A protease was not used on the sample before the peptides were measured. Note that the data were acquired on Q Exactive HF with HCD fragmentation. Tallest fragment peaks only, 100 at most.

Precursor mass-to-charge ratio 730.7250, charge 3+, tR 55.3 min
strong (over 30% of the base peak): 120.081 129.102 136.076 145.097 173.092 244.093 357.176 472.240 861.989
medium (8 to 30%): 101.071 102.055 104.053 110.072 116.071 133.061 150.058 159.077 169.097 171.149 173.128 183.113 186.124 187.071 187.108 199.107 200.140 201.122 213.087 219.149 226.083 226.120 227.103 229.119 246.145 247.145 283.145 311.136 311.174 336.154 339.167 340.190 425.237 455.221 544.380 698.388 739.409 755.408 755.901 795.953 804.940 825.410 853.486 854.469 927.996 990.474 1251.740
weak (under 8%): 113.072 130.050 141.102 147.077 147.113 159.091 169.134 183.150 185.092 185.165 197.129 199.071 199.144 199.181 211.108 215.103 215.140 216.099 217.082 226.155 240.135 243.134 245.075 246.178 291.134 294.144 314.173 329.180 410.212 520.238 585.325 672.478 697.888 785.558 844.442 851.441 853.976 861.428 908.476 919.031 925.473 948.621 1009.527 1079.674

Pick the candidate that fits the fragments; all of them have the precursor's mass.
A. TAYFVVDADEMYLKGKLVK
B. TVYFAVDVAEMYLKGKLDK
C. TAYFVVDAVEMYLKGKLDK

Final answer: A, TAYFVVDADEMYLKGKLVK. Matched b and y ion counts: 15 for A, 6 for B and 10 for C.

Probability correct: 99%
Fragment annotation: immonium E (102.055), immonium M (104.053), immonium F (120.081), y1-H2O+ (129.102), immonium Y (136.076), a2+ (145.097), y1+ (147.113), b2+ (173.092), y2+ (246.178), int VVD (314.173), b3+ (336.154), y5+ (544.380), y6+ (672.478), y12++ (697.888), y12++ isotope (698.388), y13++ (755.408), y7+ (785.558), y14++ (804.940), y15++ (854.469), y16++ (927.996), y8+ (948.621), y17++ (1009.527), y9+ (1079.674)